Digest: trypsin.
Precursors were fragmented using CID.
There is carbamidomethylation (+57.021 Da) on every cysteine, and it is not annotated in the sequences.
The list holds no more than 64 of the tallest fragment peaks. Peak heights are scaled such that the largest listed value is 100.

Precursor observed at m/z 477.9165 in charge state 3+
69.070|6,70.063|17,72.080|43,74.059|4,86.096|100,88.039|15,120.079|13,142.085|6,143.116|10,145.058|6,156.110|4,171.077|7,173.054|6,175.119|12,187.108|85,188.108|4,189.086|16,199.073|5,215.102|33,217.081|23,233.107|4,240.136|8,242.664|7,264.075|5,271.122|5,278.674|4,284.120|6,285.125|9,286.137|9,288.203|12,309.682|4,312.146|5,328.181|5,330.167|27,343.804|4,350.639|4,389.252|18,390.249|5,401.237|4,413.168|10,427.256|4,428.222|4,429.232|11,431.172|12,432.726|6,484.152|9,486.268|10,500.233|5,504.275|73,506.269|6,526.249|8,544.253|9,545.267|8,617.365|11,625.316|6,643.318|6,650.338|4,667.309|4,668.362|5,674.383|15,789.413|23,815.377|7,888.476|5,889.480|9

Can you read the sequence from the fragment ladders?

The precursor, m/z 477.9165 with charge state 3+, has neutral mass 1430.728 Da.

For the y series, read from the C-terminus and start from water plus a proton (19.018):
y1 175.119: +156.101 = R
y2 288.203: +113.084 = L/I
y3 389.252: +101.049 = T
y4 504.275: +115.023 = D
y5 617.365: +113.090 = L/I
y6 674.383: +57.018 = G
y7 789.413: +115.030 = D
y8 888.476: +99.063 = V
Difference between MH+ and the last y ion: 543.26 = an open gap

b ladder (N-terminus first), start = proton (1.007):
b2 215.102: +214.095 = a gap consistent with D + V
b4 431.172: +216.070 = a gap consistent with D + T, or E + S
b5 544.253: +113.081 = L/I
b6 643.318: +99.065 = V
b8 815.377: +172.059 = a gap consistent with D + G

Together the steps give {214.095}{216.070}LVDGLDTLR, with each open stretch written as its mass. Leu and Ile weigh the same, so both are written L.

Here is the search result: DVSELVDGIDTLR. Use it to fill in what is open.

The gap of 214.095 is DV, calculated 214.095.
The gap of 216.070 is SE, calculated 216.075.
Calculated mass 1430.725 Da; observed 1430.728 Da.

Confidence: very strong
Annotation:
72.080	immonium V
74.059	immonium T
86.096	immonium L/I
88.039	a(1)
173.054	int(DG)
175.119	y(1)
187.108	a(2)
189.086	int(SE-CO)
215.102	b(2)
217.081	int(SE)
284.120	b(3)-H2O
286.137	int(DGI)
288.203	y(2)
330.167	int(SEL)
389.252	y(3)
413.168	b(4)-H2O
429.232	int(VSEL)
431.172	b(4)
486.268	y(4)-H2O
504.275	y(4)
526.249	b(5)-H2O
544.253	b(5)
617.365	y(5)
625.316	b(6)-H2O
643.318	b(6)
650.338	y(12)-NH3^2
674.383	y(6)
789.413	y(7)
815.377	b(8)
888.476	y(8)